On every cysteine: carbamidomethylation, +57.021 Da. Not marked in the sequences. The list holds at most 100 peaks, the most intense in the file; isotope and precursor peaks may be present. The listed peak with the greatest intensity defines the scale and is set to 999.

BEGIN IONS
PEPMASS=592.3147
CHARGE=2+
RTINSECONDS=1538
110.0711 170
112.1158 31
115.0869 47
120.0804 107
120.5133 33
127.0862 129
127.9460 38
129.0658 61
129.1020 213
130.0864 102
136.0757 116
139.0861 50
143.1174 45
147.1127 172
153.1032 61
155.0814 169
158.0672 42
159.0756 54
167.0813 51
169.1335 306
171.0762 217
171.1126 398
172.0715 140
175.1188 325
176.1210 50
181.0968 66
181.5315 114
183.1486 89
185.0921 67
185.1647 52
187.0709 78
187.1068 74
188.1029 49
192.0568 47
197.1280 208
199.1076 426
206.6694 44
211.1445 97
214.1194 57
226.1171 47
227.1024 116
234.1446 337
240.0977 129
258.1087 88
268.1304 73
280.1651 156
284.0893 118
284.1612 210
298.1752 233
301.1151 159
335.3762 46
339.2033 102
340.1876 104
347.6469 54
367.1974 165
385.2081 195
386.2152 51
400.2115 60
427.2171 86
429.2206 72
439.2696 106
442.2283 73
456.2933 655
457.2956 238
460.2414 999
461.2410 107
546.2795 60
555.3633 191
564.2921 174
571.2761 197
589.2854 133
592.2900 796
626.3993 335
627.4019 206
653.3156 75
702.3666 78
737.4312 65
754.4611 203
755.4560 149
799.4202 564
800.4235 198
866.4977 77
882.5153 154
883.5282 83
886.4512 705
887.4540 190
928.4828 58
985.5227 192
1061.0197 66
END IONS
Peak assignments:
y1: 147.1127
y2: 234.1446
y4: 460.2414
y5: 589.2854
y6: 702.3666
y7: 799.4202
y7^2: 400.2115
y8: 886.4512
y9: 985.5227
b2: 199.1076
b3: 298.1752
b4: 385.2081
y1-H2O: 129.1020
y1-NH3: 130.0864
y4-H2O: 442.2283
y5-H2O: 571.2761
b2-H2O: 181.0968
b3-H2O: 280.1651
b4-H2O: 367.1974
a2: 171.1126
internal SP-H2O: 167.0813
internal PV-CO: 169.1335
internal PI-CO: 183.1486
internal SP: 185.0921
internal VS: 187.1068
internal PV: 197.1280
internal PI: 211.1445
internal EP: 227.1024
internal PVS: 284.1612
internal PIE: 340.1876
internal SPIE: 427.2171
internal PIEPES: 653.3156
b4 M+1: 386.2152
y4 M+1: 461.2410
y7 M+1: 800.4235
y8 M+1: 887.4540
Top candidate: TPVSPIEPESK
Confidence: 0.99
Other contenders: none
Modified residues: none
Molecular formula: C52H86N12O19
Calculated mass: 1182.6132 Da
Precursor error: +1.4 ppm
Share of listed intensity explained: 52%
Bonds covered: 8 of 10
Taxon: Mus musculus
Observed mass: 1182.615 Da
Termini: one end was not made by the enzyme
Order not shown by the fragments: T1-P2, P8-E9

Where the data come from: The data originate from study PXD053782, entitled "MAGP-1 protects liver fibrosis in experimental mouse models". Taxonomy: Mus musculus. Recorded for this sample: material: liver extracellular matrix scaffold; genotype: wild type (Mfap2+/+ littermate); treatment: carbon tetrachloride (CCl4) injection; time: 8 weeks of CCl4; extract: decellularized insoluble matrix, in-solution digest. The digestion used trypsin. Setup: LTQ Orbitrap Elite, HCD.